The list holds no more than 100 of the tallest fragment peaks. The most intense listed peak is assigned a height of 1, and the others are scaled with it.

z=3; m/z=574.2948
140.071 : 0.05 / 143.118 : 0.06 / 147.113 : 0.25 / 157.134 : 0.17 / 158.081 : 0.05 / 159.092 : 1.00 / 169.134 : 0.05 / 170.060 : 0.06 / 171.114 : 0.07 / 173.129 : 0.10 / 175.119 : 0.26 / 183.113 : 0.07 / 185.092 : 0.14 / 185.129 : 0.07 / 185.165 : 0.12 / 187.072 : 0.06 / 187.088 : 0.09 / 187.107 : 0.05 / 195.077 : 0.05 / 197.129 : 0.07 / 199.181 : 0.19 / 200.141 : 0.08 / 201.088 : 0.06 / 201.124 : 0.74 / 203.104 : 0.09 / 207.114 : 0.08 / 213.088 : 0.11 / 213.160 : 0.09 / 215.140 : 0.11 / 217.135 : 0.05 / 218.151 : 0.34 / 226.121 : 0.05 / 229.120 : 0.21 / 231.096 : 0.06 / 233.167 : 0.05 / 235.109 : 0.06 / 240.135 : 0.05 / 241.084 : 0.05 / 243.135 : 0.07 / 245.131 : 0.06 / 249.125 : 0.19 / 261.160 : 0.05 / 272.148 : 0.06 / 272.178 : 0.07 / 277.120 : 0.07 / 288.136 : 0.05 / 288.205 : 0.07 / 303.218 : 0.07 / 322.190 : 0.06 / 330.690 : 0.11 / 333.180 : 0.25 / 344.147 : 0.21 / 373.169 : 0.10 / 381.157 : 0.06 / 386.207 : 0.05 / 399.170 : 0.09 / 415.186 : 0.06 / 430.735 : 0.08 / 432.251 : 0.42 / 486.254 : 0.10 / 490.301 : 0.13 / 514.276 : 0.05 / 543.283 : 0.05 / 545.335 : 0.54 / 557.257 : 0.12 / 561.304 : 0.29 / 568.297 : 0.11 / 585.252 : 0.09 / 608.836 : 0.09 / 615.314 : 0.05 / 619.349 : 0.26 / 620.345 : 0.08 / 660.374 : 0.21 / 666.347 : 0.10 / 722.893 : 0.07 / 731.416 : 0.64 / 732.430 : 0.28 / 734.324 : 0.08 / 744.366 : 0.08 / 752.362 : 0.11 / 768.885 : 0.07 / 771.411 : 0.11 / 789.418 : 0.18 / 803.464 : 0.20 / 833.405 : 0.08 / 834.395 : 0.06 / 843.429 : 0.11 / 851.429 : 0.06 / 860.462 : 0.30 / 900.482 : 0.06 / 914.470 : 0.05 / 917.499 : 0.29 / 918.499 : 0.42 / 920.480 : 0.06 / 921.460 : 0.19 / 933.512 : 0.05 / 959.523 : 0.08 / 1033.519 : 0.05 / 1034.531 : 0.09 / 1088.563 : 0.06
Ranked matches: unknown
Observed mass: 1719.863 Da

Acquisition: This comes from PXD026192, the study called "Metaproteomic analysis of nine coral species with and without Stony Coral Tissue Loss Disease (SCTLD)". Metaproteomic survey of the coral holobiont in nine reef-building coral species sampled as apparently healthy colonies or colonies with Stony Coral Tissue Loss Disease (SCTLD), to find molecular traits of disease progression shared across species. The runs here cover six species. Sample details: organism: Pseudodiploria strigosa; material: coral nubbin (tissue with skeleton). The enzyme used for digestion was trypsin. The measurements were made on Orbitrap Fusion Lumos.